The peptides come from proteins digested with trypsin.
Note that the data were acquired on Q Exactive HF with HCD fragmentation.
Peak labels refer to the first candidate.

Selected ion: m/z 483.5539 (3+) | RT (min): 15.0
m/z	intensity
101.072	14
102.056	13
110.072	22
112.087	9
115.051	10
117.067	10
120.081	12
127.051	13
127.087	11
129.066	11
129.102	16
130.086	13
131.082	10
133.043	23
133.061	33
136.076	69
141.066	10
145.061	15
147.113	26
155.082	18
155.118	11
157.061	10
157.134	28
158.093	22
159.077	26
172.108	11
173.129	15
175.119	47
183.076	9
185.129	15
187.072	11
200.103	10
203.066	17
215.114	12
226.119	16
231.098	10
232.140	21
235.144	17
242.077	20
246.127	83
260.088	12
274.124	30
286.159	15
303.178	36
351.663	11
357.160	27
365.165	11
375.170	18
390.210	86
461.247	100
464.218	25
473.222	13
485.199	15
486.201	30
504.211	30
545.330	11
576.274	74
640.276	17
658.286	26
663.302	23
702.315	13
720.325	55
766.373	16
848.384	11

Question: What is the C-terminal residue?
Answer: R, arginine.

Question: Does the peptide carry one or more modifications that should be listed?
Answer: Yes, this peptide carries carbamidomethylation on C1.

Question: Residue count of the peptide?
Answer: It has 15 residues.

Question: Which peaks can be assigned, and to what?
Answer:
175.119 → y1+ +R
232.140 → y2+ +G
303.178 → y3+ +A
390.210 → y4+ +S
461.247 → y5+ +A
576.274 → y6+ +D
663.302 → y7+ +S
720.325 → y8+ +G
848.384 → y10+ +GA
473.222 → y11++ +P
274.124 → b2+ +C(+57.02)L
375.170 → b3+ +T
504.211 → b4+ +E
658.286 → b6+ +PG
158.093 → y1-NH3+
215.114 → y2-NH3+
702.315 → y8-H2O+
351.663 → y8-H2O++
464.218 → y11-H2O++
357.160 → b3-H2O+
486.201 → b4-H2O+
640.276 → b6-H2O+
133.043 → a1+
246.127 → a2+
101.072 → GA-CO internal
117.067 → GS-CO internal
127.051 → GS-H2O internal
127.087 → PG-CO internal
129.066 → GA internal
131.082 → AS-CO internal
141.066 → AS-H2O internal
145.061 → GS internal
155.082 → PG internal
159.077 → AS internal
187.072 → DA internal
203.066 → SD internal
226.119 → PGA internal
231.098 → TE internal
242.077 → GSD-H2O internal
260.088 → GSD internal
485.199 → PGAGSD internal
102.056 → immonium E
112.087 → immonium R-NH3

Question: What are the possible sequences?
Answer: C(+57.02)LTEPGAGSDASAGR 99%

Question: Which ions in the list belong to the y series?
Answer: y1, y2, y3, y4, y5, y6, y7, y8, y10 and y11.

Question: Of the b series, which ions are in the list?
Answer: b2, b3, b4 and b6.

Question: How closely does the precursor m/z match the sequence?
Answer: m/z calculated: 483.5527. Resulting error: +2.6 ppm.

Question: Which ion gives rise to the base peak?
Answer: The ion y5+ gives the peak at m/z 461.247; it corresponds to the last 5 residues (ASAGR), charge 1+.